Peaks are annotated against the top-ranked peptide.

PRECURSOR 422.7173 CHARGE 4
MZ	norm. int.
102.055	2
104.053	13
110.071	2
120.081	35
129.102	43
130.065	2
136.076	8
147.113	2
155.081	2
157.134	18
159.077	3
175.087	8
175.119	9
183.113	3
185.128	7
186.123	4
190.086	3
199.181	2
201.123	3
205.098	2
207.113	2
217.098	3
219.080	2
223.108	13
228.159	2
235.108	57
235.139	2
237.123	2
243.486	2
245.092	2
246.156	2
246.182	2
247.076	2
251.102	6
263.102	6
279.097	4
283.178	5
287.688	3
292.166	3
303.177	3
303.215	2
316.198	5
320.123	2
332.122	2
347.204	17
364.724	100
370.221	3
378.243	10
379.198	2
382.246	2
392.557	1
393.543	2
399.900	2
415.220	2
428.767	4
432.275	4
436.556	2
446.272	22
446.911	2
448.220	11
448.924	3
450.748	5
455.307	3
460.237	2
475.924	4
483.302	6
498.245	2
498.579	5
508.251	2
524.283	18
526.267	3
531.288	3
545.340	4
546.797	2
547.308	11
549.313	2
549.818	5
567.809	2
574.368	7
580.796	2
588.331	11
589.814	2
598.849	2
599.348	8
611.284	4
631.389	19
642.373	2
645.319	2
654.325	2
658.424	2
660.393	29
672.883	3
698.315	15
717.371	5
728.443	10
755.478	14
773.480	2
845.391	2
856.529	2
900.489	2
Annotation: 175.119 is y1, 246.156 is y2, 347.204 is y3, 446.272 is y4, 574.368 is y5, 287.688 is y5²⁺, 631.389 is y6, 316.198 is y6²⁺, 728.443 is y7, 364.724 is y7²⁺, 243.486 is y7³⁺, 900.489 is y9, 450.748 is y9²⁺, 524.283 is y10²⁺, 588.331 is y11²⁺, 392.557 is y11³⁺, 446.911 is y12³⁺, 475.924 is y13³⁺, 263.102 is b2, 845.391 is b7, 245.092 is b2-H2O, 332.122 is b3-H2O, 235.108 is a2, 155.081 is internal PG, 183.113 is internal VT-H2O, 186.123 is internal GK, 201.123 is internal VT, 205.098 is internal FG, 223.108 is internal SY-CO, 251.102 is internal SY, 283.178 is internal PGK, 292.166 is internal YK, 320.123 is internal FGD, 379.198 is internal SYK, 382.246 is internal PGKV, 448.220 is internal KFGD, 526.267 is internal FSYK, 120.081 is immonium F, 136.076 is immonium Y
Hits:
* DFSYKFGDPGKVTAR - 0.99
Molecular formula: C77H114N20O23 | Calculated mass: 1686.8366 Da | Explained intensity: 57% | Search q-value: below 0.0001 | Taxon: Akkermansia muciniphila
Likely interfering peptide: MDYTPLIEKR [z=3] - 247.076 is b2, 303.215 is y2, 545.340 is y4, 658.424 is y5, 755.478 is y6, 856.529 is y7

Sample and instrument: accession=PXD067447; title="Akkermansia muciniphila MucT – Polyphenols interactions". The sample originates from Akkermansia muciniphila ATCC BAA-835. The protease used was trypsin. Instrument used: Orbitrap Exploris 480. Fragmentation used: HCD.